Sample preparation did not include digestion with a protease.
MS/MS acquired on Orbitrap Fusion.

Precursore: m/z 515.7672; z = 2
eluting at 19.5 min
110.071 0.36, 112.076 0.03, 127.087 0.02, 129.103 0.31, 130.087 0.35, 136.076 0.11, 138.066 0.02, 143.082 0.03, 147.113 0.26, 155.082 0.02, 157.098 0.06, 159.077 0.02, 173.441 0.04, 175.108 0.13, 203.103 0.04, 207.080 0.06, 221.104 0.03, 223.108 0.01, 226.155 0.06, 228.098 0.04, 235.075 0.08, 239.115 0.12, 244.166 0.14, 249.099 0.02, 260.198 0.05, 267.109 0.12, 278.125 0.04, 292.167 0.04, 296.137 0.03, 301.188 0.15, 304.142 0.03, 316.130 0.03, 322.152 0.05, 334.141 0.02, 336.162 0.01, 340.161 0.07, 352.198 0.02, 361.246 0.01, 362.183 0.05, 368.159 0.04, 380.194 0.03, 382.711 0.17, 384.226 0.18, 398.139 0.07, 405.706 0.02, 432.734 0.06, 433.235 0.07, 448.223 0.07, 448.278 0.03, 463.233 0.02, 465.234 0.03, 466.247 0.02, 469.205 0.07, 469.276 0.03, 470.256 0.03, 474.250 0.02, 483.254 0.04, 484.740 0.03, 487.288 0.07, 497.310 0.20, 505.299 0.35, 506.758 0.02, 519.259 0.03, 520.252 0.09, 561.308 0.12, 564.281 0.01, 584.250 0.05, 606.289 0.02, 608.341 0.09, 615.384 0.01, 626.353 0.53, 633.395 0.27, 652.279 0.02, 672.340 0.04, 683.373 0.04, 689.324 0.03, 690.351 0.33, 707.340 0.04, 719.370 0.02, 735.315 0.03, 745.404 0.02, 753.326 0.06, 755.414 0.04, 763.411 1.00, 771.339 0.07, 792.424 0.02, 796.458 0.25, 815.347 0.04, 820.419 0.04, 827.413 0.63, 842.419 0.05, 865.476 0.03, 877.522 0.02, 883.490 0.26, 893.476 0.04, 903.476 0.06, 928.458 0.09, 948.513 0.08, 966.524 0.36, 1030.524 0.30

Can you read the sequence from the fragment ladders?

For the precursor at m/z 515.7672 in charge state 2+, the neutral mass is 1029.520 Da.

y fragments, read from the C-terminus, starting with one water and one proton (19.018):
y1 147.113: +128.095 = K
y2 260.198: +113.085 = L/I
y3 361.246: +101.048 = T
y4 448.278: +87.032 = S
y5 505.299: +57.021 = G
y6 633.395: +128.096 = K
y7 796.458: +163.063 = Y
y8 883.490: +87.032 = S
From the last y ion up to MH+: 147.04 = M(+15.99)

The b ions, taken from the N-terminus, build up from a proton (1.007):
b2 235.075: +234.068 = maybe C + M, or M(+15.99) + S; order not shown
b3 398.139: +163.064 = Y
b(n) 771.339: +373.200 = a gap (residues unknown)
MH+ minus water minus the last b ion: 241.18 = maybe K + L/I; order not shown

Matched to M[+15.9949]SYKGSTLK, 1029.516 Da calc. The ladders do not distinguish L from I.

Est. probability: 0.99
Ion assignments: 505.299 -> y5, 130.087 -> y1-NH3, 129.103 -> y1-H2O, 1030.524 -> precursor, 633.395 -> y6, 883.490 -> y8, 147.113 -> y1, 796.458 -> y7, 136.076 -> imm. Y, 235.075 -> b2, 487.288 -> y5-H2O, 771.339 -> b7, 398.139 -> b3, 753.326 -> b7-H2O, 207.080 -> a2, 260.198 -> y2, 707.340 -> b7-CH4SO, 820.419 -> b8-CH4SO, 448.278 -> y4, 865.476 -> y8-H2O, 519.259 -> b5-CH4SO, 506.758 -> precursor-H2O++, 334.141 -> b3-CH4SO, 652.279 -> b6-H2O, 606.289 -> b6-CH4SO, 361.246 -> y3, 615.384 -> y6-H2O
Probable co-eluting peptide: TTHEIM[+15.9949]GPK, 2+, precursor 515.26. Ions: 203.103 -> b2, 244.166 -> y2, 301.188 -> y3, 340.161 -> b3, 448.223 -> y4, 469.205 -> b4, 561.308 -> y5, 690.351 -> y6, 827.413 -> y7, 928.458 -> y8